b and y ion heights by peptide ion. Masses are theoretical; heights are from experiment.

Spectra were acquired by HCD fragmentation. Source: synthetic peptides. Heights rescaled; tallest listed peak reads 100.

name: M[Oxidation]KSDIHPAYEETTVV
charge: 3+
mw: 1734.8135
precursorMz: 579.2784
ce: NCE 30
peakList:
- mz: 118.086
  intensity: 54
  assignment: "y1"
- mz: 217.155
  intensity: 53
  assignment: "y2"
- mz: 276.138
  intensity: 17
  assignment: "b2"
- mz: 364.673
  intensity: 15
  assignment: "b6++"
- mz: 448.718
  intensity: 8
  assignment: "b8++"
- mz: 478.197
  intensity: 18
  assignment: "b4"
- mz: 530.250
  intensity: 39
  assignment: "b9++"
- mz: 591.281
  intensity: 12
  assignment: "b5"
- mz: 594.771
  intensity: 79
  assignment: "b10++"
- mz: 659.293
  intensity: 100
  assignment: "b11++"
- mz: 709.816
  intensity: 49
  assignment: "b12++"
- mz: 728.340
  intensity: 57
  assignment: "b6"
- mz: 760.340
  intensity: 53
  assignment: "b13++"
- mz: 809.875
  intensity: 10
  assignment: "b14++"
- mz: 896.429
  intensity: 10
  assignment: "b8"

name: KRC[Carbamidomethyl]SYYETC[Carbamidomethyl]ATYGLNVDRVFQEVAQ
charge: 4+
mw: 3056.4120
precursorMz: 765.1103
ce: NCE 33
peakList:
- mz: 147.076
  intensity: 100
  assignment: "y1"
- mz: 218.114
  intensity: 69
  assignment: "y2"
- mz: 317.182
  intensity: 2
  assignment: "y3"
- mz: 429.700
  intensity: 1
  assignment: "b6++"
- mz: 494.221
  intensity: 3
  assignment: "b7++"
- mz: 544.745
  intensity: 4
  assignment: "b8++"
- mz: 624.760
  intensity: 5
  assignment: "b9++"
- mz: 660.279
  intensity: 9
  assignment: "b10++"
- mz: 695.329
  intensity: 2
  assignment: "b5"
- mz: 710.803
  intensity: 15
  assignment: "b11++"
- mz: 746.674
  intensity: 6
  assignment: "b18+++"
- mz: 779.697
  intensity: 6
  assignment: "b19+++"
- mz: 792.334
  intensity: 8
  assignment: "b12++"
- mz: 820.845
  intensity: 10
  assignment: "b13++"
- mz: 828.719
  intensity: 2
  assignment: "b20+++"
- mz: 858.393
  intensity: 2
  assignment: "b6"
- mz: 871.406
  intensity: 5
  assignment: "b21+++"
- mz: 877.387
  intensity: 6
  assignment: "b14++"
- mz: 914.420
  intensity: 6
  assignment: "b22+++"
- mz: 934.409
  intensity: 4
  assignment: "b15++"
- mz: 983.943
  intensity: 1
  assignment: "b16++"
- mz: 987.435
  intensity: 3
  assignment: "b7"
- mz: 1088.483
  intensity: 1
  assignment: "b8"
- mz: 1119.507
  intensity: 2
  assignment: "b18++"
- mz: 1169.041
  intensity: 3
  assignment: "b19++"
- mz: 1242.575
  intensity: 5
  assignment: "b20++"
- mz: 1306.605
  intensity: 2
  assignment: "b21++"
- mz: 1307.100
  intensity: 3
  assignment: "y22++"
- mz: 1371.126
  intensity: 5
  assignment: "b22++"

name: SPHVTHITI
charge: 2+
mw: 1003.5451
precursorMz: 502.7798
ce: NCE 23
peakList:
- mz: 132.102
  intensity: 2
  assignment: "y1"
- mz: 185.092
  intensity: 3
  assignment: "b2"
- mz: 233.150
  intensity: 26
  assignment: "y2"
- mz: 322.151
  intensity: 3
  assignment: "b3"
- mz: 330.167
  intensity: 4
  assignment: "b6++"
- mz: 346.234
  intensity: 2
  assignment: "y3"
- mz: 386.709
  intensity: 13
  assignment: "b7++"
- mz: 410.737
  intensity: 100
  assignment: "y7++"
- mz: 421.219
  intensity: 2
  assignment: "b4"
- mz: 437.233
  intensity: 38
  assignment: "b8++"
- mz: 459.264
  intensity: 4
  assignment: "y8++"
- mz: 584.340
  intensity: 3
  assignment: "y5"
- mz: 659.326
  intensity: 9
  assignment: "b6"
- mz: 683.409
  intensity: 3
  assignment: "y6"
- mz: 772.410
  intensity: 14
  assignment: "b7"
- mz: 820.468
  intensity: 4
  assignment: "y7"